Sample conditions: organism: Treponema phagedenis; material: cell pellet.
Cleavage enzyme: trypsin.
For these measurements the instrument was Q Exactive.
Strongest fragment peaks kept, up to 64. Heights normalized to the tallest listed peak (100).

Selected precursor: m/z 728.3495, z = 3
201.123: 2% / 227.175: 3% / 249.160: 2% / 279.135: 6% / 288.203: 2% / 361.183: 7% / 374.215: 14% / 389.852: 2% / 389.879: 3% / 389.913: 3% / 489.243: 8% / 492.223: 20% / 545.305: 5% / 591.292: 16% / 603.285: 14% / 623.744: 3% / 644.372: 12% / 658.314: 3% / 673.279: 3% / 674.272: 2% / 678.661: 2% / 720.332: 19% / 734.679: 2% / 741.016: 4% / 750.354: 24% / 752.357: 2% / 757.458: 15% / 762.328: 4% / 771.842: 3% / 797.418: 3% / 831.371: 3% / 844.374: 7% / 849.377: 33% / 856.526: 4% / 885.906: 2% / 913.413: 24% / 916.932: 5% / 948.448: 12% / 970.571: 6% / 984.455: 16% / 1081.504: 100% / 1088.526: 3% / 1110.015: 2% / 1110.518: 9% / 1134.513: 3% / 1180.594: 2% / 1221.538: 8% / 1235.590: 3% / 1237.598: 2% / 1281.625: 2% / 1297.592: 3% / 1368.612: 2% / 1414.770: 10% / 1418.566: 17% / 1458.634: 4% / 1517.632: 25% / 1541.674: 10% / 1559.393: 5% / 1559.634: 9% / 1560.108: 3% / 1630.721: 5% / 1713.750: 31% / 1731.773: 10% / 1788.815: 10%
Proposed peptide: IIDGPFATFSGEVEEVMADR
Conf.: 99%
Elemental formula: C96H147N23O33S
Precursor error: +0.7 ppm
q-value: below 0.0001
Annotation: y7 = 849.377; y4 = 492.223; y6 = 720.332; y5 = 591.292; y8 = 948.448; y11 = 1221.538; y15++ = 844.374; y3 = 361.183; y14-NH3++ = 762.328; y10 = 1134.513; b12 = 1235.590; b8-H2O = 797.418; b2 = 227.175; y7-H2O = 831.371; y12 = 1368.612
Looks chimeric with: GEASSPAGIPEAFNVLVQELR (3+), giving y2 = 288.203; y4 = 545.305; y5 = 644.372; y6 = 757.458; y7 = 856.526; y8 = 970.571; y12 = 1414.770